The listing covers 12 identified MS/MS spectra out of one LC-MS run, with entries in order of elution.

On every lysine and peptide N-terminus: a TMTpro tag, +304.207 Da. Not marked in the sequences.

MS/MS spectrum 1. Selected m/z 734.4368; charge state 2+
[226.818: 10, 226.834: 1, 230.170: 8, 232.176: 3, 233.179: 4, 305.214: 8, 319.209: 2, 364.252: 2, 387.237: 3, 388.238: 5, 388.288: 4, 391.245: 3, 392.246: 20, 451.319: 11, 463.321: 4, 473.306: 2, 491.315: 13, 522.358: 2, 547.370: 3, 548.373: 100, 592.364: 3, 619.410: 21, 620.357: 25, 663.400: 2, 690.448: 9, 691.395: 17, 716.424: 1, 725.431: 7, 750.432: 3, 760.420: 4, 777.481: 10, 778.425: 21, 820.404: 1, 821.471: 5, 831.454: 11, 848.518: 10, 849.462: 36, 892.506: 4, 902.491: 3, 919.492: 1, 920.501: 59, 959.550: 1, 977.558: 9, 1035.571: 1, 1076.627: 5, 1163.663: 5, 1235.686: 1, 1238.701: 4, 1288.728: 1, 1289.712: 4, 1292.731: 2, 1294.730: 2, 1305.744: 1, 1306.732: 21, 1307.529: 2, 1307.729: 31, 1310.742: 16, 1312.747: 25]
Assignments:
* 305.214 = cleaved tag
* 364.252 = a1
* 392.246 = b1
* 451.319 = y1
* 463.321 = a2
* 473.306 = b2-H2O
* 491.315 = b2
* 548.373 = y2
* 592.364 = a3
* 619.410 = y3
* 620.357 = b3
* 663.400 = a4
* 690.448 = y4
* 691.395 = b4
* 725.431 = precursor-H2O 2+
* 750.432 = a5
* 760.420 = b5-H2O
* 777.481 = y5
* 778.425 = b5
* 821.471 = a6
* 831.454 = b6-H2O
* 848.518 = y6
* 849.462 = b6
* 892.506 = a7
* 902.491 = b7-H2O
* 920.501 = b7
* 959.550 = y7-H2O
* 977.558 = y7
* 1076.627 = y8
Best hit: SVEASAAPK
Probability: 0.99
Monoisotopic mass: 1466.8590 Da
Bonds covered: 8 of 8

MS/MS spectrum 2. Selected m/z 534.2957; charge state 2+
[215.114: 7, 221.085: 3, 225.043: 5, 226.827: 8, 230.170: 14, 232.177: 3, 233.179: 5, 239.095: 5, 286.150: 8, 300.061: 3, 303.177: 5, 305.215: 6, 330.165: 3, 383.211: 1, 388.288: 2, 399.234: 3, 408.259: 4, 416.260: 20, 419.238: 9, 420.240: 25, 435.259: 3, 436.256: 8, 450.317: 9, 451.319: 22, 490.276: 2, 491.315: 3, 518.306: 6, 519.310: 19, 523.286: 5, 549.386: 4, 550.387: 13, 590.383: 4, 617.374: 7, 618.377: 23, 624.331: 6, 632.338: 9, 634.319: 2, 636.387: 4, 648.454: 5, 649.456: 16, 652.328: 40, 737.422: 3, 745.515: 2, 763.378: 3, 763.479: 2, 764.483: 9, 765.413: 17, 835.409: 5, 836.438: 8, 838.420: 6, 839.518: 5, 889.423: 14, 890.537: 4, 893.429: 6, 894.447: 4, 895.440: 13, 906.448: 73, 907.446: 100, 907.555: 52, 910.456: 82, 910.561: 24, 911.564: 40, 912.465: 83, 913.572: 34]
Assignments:
* 215.114 = y2-NH3
* 286.150 = y3-NH3
* 303.177 = y3
* 305.215 = cleaved tag
* 399.234 = y4-NH3
* 408.259 = a1
* 416.260 = y4
* 436.256 = b1
* 523.286 = b2
* 624.331 = a3
* 632.338 = y6
* 634.319 = b3-H2O
* 652.328 = b3
* 737.422 = a4
* 765.413 = b4
Best hit: MSEIAGR
Probability: 0.90
Monoisotopic mass: 1066.5766 Da
Bonds covered: 4 of 6

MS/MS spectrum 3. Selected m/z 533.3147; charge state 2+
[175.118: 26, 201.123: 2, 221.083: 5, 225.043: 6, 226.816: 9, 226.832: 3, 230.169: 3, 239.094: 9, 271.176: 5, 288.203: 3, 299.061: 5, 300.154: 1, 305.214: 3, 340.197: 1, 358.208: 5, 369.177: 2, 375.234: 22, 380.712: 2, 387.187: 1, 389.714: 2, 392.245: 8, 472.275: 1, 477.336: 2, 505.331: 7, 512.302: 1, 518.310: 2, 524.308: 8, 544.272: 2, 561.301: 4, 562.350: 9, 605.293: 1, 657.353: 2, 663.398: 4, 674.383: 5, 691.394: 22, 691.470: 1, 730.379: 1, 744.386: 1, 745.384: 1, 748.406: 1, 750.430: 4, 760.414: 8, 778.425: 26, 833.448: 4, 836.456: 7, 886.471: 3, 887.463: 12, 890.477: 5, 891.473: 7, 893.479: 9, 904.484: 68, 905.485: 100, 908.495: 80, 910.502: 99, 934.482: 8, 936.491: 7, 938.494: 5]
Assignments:
* 175.118 = y1
* 271.176 = y2-NH3
* 288.203 = y2
* 300.154 = int. LGE
* 305.214 = cleaved tag
* 358.208 = y3-NH3
* 375.234 = y3
* 387.187 = int. LGES
* 392.245 = b1
* 477.336 = a2
* 505.331 = b2
* 524.308 = precursor-H2O 2+
* 544.272 = y5-NH3
* 561.301 = y5
* 562.350 = b3
* 657.353 = y6-NH3
* 663.398 = a4
* 674.383 = y6
* 691.394 = b4
* 750.430 = a5
* 760.414 = b5-H2O
* 778.425 = b5
Best hit: SLGESIR
Probability: 0.99
Monoisotopic mass: 1064.6151 Da
Bonds covered: 6 of 6

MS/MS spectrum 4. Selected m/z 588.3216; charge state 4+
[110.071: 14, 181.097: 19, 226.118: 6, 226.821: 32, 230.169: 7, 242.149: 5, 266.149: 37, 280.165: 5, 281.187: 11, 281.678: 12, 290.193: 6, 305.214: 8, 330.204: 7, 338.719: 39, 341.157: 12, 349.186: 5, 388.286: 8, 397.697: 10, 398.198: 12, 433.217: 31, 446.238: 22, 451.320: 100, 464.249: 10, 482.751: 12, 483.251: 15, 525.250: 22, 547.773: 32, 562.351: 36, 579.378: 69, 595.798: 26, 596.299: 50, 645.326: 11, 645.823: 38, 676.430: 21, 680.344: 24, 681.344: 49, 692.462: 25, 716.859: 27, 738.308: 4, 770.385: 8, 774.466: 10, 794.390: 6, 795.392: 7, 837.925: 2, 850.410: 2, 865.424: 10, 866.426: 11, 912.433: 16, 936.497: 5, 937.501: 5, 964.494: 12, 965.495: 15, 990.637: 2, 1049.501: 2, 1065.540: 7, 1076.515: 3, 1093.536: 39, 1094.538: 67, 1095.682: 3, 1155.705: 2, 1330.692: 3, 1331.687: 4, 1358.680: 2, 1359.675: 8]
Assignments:
* 110.071 = immonium H
* 226.118 = int. PQ
* 242.149 = int. QL
* 281.678 = y2-NH3 2+
* 290.193 = y2 2+
* 305.214 = cleaved tag
* 330.204 = y3-NH3 2+
* 338.719 = y3 2+
* 451.320 = y1
* 525.250 = b6 2+
* 562.351 = y2-NH3
* 579.378 = y2
* 645.823 = b8 2+
* 676.430 = y3
* 681.344 = b9 2+
* 716.859 = b10 2+
* 837.925 = b12 2+
* 912.433 = b5
* 1049.501 = b6
* 1155.705 = y8-H2O
Best hit: YSDNQHQLAALEPQK
Probability: 0.99
Monoisotopic mass: 2349.2574 Da
Bonds covered: 8 of 14

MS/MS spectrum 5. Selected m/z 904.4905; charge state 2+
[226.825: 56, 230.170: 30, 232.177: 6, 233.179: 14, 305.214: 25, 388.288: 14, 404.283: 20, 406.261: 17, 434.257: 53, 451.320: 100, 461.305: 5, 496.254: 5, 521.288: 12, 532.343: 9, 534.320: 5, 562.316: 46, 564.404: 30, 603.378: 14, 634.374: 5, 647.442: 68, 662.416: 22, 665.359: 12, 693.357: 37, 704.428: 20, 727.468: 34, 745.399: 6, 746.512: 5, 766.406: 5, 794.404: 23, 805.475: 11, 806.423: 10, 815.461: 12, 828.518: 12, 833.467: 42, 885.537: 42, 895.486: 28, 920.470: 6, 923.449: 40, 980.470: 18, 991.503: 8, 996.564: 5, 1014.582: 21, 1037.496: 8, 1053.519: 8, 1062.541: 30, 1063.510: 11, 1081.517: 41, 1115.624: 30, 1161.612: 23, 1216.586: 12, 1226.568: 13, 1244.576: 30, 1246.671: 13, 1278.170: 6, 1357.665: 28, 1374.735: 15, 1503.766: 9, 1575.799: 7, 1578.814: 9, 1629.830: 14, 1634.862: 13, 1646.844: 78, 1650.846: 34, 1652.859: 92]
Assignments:
* 305.214 = cleaved tag
* 406.261 = a1
* 434.257 = b1
* 451.320 = y1
* 534.320 = a2
* 562.316 = b2
* 564.404 = y2
* 665.359 = a3
* 693.357 = b3
* 727.468 = y3
* 766.406 = a4
* 794.404 = b4
* 828.518 = y4
* 885.537 = y5
* 895.486 = precursor-H2O 2+
* 923.449 = b5
* 980.470 = b6
* 996.564 = y6-H2O
* 1014.582 = y6
* 1053.519 = a7
* 1063.510 = b7-H2O
* 1081.517 = b7
* 1115.624 = y7
* 1216.586 = a8
* 1226.568 = b8-H2O
* 1244.576 = b8
* 1246.671 = y8
* 1357.665 = b9
* 1374.735 = y9
Best hit: EQMTEGTYLK
Probability: 0.99
Monoisotopic mass: 1806.9683 Da
Bonds covered: 9 of 9
Likely interfering peptide: TDLGDNAAVPVK [z=2] - b2 521.288, b3 634.374, y3 647.442, y4 746.512, b5 806.423, b6 920.470, b7 991.503, b8 1062.541, b9 1161.612

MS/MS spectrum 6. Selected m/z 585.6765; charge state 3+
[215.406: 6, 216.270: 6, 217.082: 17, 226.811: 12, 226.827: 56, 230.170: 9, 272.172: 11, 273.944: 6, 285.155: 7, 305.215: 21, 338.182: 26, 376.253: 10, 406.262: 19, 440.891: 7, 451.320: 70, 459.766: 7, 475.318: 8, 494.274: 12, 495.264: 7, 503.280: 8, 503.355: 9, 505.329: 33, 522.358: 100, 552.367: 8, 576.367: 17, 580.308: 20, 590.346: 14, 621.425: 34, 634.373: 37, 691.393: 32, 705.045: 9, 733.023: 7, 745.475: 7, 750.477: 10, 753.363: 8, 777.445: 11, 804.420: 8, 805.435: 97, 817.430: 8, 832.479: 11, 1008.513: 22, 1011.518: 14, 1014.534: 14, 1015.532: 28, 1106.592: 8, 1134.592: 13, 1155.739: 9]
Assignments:
* 217.082 = int. SE
* 285.155 = int. GNL
* 305.215 = cleaved tag
* 406.262 = b1
* 451.320 = y1
* 505.329 = b2
* 522.358 = y2
* 621.425 = y3
* 634.373 = b3
* 691.393 = b4
* 777.445 = a5
* 805.435 = b5
* 1134.592 = b8
Best hit: TVEGNLSEVAK
Probability: 0.99
Monoisotopic mass: 1754.0071 Da
Bonds covered: 8 of 10

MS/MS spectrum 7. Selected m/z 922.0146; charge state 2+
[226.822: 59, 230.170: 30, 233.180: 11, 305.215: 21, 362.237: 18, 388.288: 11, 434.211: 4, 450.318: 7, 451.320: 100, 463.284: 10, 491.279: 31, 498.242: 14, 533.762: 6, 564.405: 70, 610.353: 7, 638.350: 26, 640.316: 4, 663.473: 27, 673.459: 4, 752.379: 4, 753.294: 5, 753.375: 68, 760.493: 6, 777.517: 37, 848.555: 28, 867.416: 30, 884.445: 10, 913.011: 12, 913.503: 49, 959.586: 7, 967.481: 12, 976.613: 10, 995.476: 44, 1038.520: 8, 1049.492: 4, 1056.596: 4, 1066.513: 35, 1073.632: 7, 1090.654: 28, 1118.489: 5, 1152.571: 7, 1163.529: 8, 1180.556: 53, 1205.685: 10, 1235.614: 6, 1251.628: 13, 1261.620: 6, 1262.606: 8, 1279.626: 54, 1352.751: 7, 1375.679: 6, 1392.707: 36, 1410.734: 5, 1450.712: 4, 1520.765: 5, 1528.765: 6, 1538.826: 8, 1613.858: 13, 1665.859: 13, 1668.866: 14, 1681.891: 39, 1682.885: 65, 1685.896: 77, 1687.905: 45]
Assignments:
* 305.215 = cleaved tag
* 362.237 = b1
* 451.320 = y1
* 463.284 = a2
* 491.279 = b2
* 564.405 = y2
* 610.353 = a3
* 638.350 = b3
* 663.473 = y3
* 753.375 = b4
* 760.493 = y4-NH3
* 777.517 = y4
* 848.555 = y5
* 867.416 = b5
* 913.011 = precursor-H2O 2+
* 913.503 = precursor-NH3 2+
* 959.586 = y6-NH3
* 967.481 = a6
* 976.613 = y6
* 995.476 = b6
* 1038.520 = a7
* 1049.492 = b7-NH3
* 1066.513 = b7
* 1073.632 = y7-NH3
* 1090.654 = y7
* 1163.529 = b8-NH3
* 1180.556 = b8
* 1205.685 = y8
* 1251.628 = a9
* 1261.620 = b9-H2O
* 1262.606 = b9-NH3
* 1279.626 = b9
* 1352.751 = y9
* 1375.679 = b10-NH3
* 1392.707 = b10
Best hit: GEFDNQANVLK
Probability: 0.99
Monoisotopic mass: 1842.0133 Da
Bonds covered: 10 of 10

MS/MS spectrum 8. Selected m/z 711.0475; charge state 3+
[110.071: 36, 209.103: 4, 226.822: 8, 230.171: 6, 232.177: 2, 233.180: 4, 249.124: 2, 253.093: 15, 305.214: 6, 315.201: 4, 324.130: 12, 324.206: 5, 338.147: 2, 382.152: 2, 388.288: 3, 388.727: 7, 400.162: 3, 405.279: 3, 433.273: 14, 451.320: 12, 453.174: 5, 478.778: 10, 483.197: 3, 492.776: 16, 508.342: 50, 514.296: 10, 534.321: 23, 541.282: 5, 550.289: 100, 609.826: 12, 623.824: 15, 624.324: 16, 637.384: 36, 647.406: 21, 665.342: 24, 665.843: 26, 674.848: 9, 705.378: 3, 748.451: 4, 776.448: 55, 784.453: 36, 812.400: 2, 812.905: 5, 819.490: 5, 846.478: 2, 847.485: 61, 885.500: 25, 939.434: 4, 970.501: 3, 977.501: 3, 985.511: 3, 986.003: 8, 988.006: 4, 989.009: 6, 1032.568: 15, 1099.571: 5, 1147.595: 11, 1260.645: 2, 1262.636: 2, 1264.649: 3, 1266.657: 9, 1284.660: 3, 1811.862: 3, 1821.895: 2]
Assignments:
* 110.071 = immonium H
* 209.103 = int. AH
* 249.124 = int. FT
* 253.093 = int. HD
* 305.214 = cleaved tag
* 324.130 = int. AHD
* 338.147 = int. EAH
* 400.162 = int. HDF
* 405.279 = a1
* 433.273 = b1
* 451.320 = y1
* 453.174 = int. EAHD
* 492.776 = b6 2+
* 508.342 = y2
* 534.321 = b2
* 541.282 = b7-H2O 2+
* 550.289 = b7 2+
* 623.824 = b8 2+
* 624.324 = b8 2+ isotope
* 637.384 = y3
* 647.406 = b3
* 665.342 = b9-H2O 2+
* 665.843 = b9-H2O 2+ isotope
* 705.378 = precursor-NH3 3+
* 748.451 = a4
* 776.448 = b4
* 784.453 = y4
* 812.400 = b11 2+
* 812.905 = b11 2+ isotope
* 819.490 = a5
* 847.485 = b5
* 885.500 = y5
* 1032.568 = y6
* 1099.571 = b7
* 1147.595 = y7
* 1284.660 = y8
Best hit: QTIEAHDFTFEGK
Probability: 0.99
Monoisotopic mass: 2130.1243 Da
Bonds covered: 12 of 12

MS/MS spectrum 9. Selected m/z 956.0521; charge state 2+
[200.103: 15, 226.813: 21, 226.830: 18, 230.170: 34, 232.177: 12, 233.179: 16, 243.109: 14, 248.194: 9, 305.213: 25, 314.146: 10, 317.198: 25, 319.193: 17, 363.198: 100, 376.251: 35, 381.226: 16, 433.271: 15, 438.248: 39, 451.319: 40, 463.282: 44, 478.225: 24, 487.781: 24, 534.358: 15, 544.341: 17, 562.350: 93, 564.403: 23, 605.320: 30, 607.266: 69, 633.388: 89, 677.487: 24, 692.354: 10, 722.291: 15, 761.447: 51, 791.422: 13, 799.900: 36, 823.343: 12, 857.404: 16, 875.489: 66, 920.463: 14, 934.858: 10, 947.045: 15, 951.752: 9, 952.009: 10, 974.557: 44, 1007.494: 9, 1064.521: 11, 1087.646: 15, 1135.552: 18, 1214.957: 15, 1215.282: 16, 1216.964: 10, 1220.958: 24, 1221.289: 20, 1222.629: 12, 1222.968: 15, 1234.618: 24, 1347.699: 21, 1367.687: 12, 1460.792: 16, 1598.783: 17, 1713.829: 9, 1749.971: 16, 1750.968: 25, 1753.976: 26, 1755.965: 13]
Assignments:
* 305.213 = cleaved tag
* 433.271 = b1
* 451.319 = y1
* 564.403 = y2
* 605.320 = b3
* 677.487 = y3
* 692.354 = b4
* 791.422 = b5
* 920.463 = b6
* 947.045 = precursor-H2O 2+
* 1007.494 = b7
* 1064.521 = b8
* 1135.552 = b9
* 1234.618 = b10
* 1347.699 = b11
* 1460.792 = b12
Best hit: QGDSVESGAVLIK
Probability: 0.99
Monoisotopic mass: 1910.0970 Da
Bonds covered: 11 of 12

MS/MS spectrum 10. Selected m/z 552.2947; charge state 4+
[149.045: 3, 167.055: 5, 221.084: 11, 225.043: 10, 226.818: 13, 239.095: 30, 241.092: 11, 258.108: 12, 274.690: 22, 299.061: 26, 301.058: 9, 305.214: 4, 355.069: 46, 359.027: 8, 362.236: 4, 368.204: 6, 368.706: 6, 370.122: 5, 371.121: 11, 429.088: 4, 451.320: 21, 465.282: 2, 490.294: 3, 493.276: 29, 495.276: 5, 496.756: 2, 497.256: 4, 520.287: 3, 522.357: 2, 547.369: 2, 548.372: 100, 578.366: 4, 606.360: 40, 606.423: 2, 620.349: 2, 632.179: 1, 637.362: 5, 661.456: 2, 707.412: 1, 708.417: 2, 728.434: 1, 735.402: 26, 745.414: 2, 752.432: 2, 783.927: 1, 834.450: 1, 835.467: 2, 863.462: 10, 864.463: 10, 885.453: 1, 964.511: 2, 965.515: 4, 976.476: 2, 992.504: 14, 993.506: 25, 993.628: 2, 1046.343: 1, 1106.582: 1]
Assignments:
* 305.214 = cleaved tag
* 362.236 = b1
* 490.294 = b2
* 520.287 = y4
* 637.362 = b3
* 885.453 = y7
Best hit: GQFVEVQGTAEHVPFTR
Probability: 0.90
Monoisotopic mass: 2205.1503 Da
Bonds covered: 5 of 16

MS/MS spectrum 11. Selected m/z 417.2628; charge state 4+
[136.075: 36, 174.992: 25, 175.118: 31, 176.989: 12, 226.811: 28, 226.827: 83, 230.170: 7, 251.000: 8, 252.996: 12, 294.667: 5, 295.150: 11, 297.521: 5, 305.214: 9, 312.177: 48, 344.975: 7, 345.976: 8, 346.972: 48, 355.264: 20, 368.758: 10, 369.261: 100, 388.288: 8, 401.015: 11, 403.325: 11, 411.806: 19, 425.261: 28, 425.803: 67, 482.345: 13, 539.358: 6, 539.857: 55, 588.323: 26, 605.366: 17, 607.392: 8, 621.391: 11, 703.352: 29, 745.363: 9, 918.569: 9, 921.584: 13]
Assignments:
* 136.075 = immonium Y
* 175.118 = y1
* 294.667 = y4 2+
* 295.150 = y2-NH3
* 305.214 = cleaved tag
* 312.177 = y2
* 369.261 = b1 2+
* 425.261 = y3
* 425.803 = b2 2+
* 482.345 = b3 2+
* 539.857 = b4 2+
* 588.323 = y4
* 621.391 = b5 2+
* 703.352 = y5
Best hit: KLLDYLHR
Probability: 0.99
Monoisotopic mass: 1665.0223 Da
Bonds covered: 7 of 7

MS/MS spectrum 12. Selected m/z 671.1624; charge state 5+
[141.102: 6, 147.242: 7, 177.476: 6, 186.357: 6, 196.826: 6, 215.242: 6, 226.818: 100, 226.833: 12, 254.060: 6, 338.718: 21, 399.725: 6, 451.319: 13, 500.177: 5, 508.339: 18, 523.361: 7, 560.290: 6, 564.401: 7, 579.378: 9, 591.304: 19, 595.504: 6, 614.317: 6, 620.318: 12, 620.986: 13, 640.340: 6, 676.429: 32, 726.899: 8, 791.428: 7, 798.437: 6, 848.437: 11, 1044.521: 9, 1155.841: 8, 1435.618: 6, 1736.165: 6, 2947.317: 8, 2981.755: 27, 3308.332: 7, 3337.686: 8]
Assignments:
* 338.718 = y4 2+
* 451.319 = y1
* 508.339 = y2
* 579.378 = y3
* 591.304 = b3
* 676.429 = y4
* 726.899 = b8 2+
* 848.437 = b10 2+
Best hit: DGNINDSKENYVEFTEVLPAGK
Probability: 0.90
Monoisotopic mass: 3350.7816 Da
Bonds covered: 7 of 21

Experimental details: The sample was prepared from Bdellovibrio bacteriovorus HD100. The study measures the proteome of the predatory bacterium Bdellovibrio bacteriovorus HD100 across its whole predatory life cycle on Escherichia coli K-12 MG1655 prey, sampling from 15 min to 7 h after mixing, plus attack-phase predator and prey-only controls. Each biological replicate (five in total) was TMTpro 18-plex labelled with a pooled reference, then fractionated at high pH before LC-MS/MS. Digestion was done with trypsin. Mass spectrometer: Orbitrap Fusion Lumos.